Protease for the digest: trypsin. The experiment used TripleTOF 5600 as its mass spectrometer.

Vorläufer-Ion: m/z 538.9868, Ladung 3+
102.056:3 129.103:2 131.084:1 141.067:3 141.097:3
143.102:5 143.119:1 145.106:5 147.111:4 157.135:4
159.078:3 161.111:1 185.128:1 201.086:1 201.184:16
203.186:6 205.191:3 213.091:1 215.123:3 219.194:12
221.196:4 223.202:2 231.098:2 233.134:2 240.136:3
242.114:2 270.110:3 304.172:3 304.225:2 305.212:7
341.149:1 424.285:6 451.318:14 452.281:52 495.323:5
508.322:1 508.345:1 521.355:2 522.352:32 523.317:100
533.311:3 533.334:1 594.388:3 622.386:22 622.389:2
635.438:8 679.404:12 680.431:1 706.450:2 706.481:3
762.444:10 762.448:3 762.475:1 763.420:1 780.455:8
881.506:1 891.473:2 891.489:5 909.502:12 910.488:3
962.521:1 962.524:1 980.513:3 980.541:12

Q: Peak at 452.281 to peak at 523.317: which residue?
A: A gap of 71.036 fits alanine (A), residue mass 71.037.

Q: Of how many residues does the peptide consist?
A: It contains 10 residues.

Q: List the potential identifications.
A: (itraq8)-FAVGTEAIAK(itraq8)
Estimated confidence: 0.99

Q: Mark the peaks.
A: 102.056 = E immonium; 141.067 = int. GT-H2O; 157.135 = int. AI-CO; 159.078 = int. GT; 185.128 = int. AI; 201.086 = int. EA; 231.098 = int. TE; 305.212 = intact tag; 424.285 = a1; 451.318 = y1; 452.281 = b1; 495.323 = a2; 522.352 = y2; 523.317 = b2; 594.388 = a3; 622.386 = b3; 635.438 = y3; 679.404 = b4; 706.481 = y4; 762.444 = b5-H2O; 780.455 = b5; 881.506 = a6; 891.489 = b6-H2O; 909.502 = b6; 962.524 = b7-H2O; 980.541 = b7

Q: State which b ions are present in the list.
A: b1, b2, b3, b4, b5, b6 and b7.

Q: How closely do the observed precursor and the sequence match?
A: Referenced to the computed m/z of 538.9940, the error is -13.4 ppm.

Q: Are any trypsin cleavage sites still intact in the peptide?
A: Missed cleavages: none.